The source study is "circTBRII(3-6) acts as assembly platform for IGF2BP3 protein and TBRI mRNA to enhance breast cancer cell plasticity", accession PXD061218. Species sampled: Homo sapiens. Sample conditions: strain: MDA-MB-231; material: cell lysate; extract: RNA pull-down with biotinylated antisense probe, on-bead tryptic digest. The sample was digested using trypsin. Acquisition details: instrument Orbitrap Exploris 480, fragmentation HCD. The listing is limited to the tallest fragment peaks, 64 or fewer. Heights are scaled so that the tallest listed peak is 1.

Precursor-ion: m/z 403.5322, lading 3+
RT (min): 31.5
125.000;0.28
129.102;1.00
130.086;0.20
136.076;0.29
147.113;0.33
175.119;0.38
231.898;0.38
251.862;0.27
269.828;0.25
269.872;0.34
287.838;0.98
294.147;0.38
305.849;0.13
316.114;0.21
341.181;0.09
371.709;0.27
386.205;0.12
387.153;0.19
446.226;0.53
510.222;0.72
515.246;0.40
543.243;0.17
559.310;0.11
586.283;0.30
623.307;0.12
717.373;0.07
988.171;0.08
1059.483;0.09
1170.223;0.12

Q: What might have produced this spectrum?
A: AKAEDALSEM(ox)K
Certainty: high, 99%
Other contenders: none close

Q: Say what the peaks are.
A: y1 147.113, y2 294.147, y4 510.222, y5 623.307, b5 515.246, b6 586.283, y1-H2O 129.102, y1-NH3 130.086, y4-CH4SO 446.226, y5-CH4SO 559.310, b7-H2O++ 341.181, AED internal 316.114, AEDA internal 387.153

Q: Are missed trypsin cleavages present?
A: 1, after K2.

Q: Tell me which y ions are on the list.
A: y1, y2, y4 and y5.

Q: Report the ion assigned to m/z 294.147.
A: At m/z 294.147 the ion is y2, which denotes the last 2 residues (MK), charge 1+.

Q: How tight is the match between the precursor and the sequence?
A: The theoretical value, m/z 403.5324, yields a relative error of -0.6 ppm.